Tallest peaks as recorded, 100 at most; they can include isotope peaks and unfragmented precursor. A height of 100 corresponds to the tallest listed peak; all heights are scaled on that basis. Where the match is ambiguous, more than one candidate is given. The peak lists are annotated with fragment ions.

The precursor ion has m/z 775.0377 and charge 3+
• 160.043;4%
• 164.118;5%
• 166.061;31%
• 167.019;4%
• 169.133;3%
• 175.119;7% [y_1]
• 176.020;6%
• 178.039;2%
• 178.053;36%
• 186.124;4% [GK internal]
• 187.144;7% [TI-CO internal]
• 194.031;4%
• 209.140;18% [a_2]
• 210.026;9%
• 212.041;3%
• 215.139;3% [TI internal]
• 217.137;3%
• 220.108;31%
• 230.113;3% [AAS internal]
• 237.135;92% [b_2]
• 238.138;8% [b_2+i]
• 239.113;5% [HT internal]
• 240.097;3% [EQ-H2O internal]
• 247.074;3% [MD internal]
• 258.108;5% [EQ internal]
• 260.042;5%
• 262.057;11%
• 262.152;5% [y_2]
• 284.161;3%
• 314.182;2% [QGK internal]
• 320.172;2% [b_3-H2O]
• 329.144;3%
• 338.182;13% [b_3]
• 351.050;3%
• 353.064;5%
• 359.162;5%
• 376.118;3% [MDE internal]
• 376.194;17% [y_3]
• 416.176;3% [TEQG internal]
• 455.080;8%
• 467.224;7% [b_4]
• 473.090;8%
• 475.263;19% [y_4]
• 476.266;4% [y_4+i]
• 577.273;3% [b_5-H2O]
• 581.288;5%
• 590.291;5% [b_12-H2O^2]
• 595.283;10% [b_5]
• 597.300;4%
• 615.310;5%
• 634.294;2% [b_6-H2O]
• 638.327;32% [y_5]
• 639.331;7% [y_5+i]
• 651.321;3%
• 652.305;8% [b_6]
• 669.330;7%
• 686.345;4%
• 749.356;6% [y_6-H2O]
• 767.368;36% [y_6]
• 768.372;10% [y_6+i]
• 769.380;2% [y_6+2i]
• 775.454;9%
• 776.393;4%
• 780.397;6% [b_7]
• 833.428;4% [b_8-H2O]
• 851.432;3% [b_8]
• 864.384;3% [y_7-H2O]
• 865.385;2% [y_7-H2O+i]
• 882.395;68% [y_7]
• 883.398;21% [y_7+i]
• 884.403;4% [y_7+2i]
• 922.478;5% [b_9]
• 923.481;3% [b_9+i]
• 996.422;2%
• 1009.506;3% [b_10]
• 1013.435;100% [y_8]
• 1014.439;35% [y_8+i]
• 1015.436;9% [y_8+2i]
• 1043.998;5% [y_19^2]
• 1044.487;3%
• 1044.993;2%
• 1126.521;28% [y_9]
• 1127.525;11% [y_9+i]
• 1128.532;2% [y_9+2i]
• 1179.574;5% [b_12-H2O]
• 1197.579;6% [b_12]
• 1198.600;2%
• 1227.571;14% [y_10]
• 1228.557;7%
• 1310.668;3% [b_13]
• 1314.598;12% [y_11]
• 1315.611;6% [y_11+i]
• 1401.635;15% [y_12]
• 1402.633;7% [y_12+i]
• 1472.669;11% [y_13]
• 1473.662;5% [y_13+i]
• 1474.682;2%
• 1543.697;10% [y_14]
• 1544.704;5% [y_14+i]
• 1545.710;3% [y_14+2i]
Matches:
  VHTEQGKAASSTIMDEYVNSR (very high)
Formula: C96H155N29O36S
Monoisotopic mass: 2322.0910 Da
Precursor mass error: +0.1 ppm
Matched intensity: 75%
Protein match: Uncharacterized protein (LtaPh_3634500, A0A640KUI5)
Organism: Leishmania tarentolae
Precursor neutral mass: 2322.091 Da

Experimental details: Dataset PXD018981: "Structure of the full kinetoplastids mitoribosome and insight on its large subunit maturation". The study's record names Leishmania tarentolae and Trypanosoma cruzi cruzi. Peptides were produced with trypsin as the protease. The mass spectrometer used was Q Exactive, with HCD as the fragmentation method.